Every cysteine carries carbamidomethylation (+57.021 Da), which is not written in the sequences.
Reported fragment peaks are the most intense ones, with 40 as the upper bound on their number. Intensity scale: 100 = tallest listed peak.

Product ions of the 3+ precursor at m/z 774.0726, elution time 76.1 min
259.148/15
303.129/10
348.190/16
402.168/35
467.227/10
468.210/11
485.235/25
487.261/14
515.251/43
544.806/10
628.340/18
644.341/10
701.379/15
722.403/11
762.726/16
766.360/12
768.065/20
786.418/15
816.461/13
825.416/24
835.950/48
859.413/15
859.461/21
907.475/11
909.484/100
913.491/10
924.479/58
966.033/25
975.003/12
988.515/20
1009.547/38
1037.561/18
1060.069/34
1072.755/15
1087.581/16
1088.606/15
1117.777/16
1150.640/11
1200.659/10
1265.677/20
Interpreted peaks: 722.403 = y6, 859.461 = y7, 988.515 = y8, 1087.581 = y9, 1200.659 = y10, 786.418 = y13^2, 835.950 = y14^2, 909.484 = y15^2, 966.033 = y16^2, 1009.547 = y17^2, 1060.069 = y18^2, 303.129 = b3, 485.235 = b5-H2O, 768.065 = precursor-H2O^3, 348.190 = SLF internal
Top candidate: SNTSLFVEELLVEHFSDLIK
Estimated probability: 99%
Precursor error: -1.7 ppm
Intensity explained: 48%
Cleavages seen: 11 of 19
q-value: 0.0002
Precursor neutral mass: 2319.196 Da

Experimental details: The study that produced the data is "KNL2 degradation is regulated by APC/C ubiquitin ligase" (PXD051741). Sample source (organism): Arabidopsis thaliana. Recorded for this sample: extract: IgG bead affinity purification, in-gel tryptic digest. Proteins were subjected to digestion with trypsin. Measured on maXis.